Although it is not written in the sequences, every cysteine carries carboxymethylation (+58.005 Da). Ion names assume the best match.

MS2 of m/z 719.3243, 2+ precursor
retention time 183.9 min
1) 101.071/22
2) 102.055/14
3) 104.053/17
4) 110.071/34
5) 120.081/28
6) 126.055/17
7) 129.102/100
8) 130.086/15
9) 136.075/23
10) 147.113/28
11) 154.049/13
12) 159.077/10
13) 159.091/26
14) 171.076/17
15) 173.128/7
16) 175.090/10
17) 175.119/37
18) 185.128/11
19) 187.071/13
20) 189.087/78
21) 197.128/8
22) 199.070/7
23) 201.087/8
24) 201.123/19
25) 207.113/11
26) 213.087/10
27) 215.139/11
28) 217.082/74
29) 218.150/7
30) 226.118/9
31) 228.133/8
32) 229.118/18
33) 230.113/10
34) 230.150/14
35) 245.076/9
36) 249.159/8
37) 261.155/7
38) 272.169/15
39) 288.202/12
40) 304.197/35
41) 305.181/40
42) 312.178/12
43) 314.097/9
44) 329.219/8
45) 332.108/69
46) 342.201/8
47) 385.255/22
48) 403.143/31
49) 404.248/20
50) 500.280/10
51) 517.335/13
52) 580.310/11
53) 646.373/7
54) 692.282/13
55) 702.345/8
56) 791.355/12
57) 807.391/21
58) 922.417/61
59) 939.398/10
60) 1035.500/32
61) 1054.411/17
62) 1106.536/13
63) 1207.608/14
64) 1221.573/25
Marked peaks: y1 +K (147.113), y2 +A (218.150), y3 +S (305.181), y4 +V (404.248), y5 +I (517.335), y6 +E (646.373), y7 +C (807.391), y8 +D (922.417), y9 +L (1035.500), y10 +A (1106.536), y11 +D (1221.573), b2 +SE (217.082), b3 +D (332.108), b4 +A (403.143), y1-H2O (129.102), y1-NH3 (130.086), y2-NH3 (201.123), b2-H2O (199.070), b3-H2O (314.097), a2 (189.087), internal SA (159.077), internal AL (185.128), internal DA (187.071), internal LD (229.118), internal ED (245.076), internal EIV (342.201), imm E (102.055)
Assignment: SEDALDCEIVSAK
How sure: almost certain, 99%
Elemental formula: C58H96N14O26S
Theoretical neutral mass: 1436.6341 Da
Matched intensity: 58%
Backbone bonds with an ion: 11 of 12

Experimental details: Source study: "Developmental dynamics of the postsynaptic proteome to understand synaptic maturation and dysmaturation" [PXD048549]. The study's record names Callithrix jacchus and Mus musculus. Sample details: health: normal; time: adult; extract: postsynaptic density fraction. Protein cleavage by trypsin. Mass spectrometer Q Exactive HF-X, fragmentation HCD.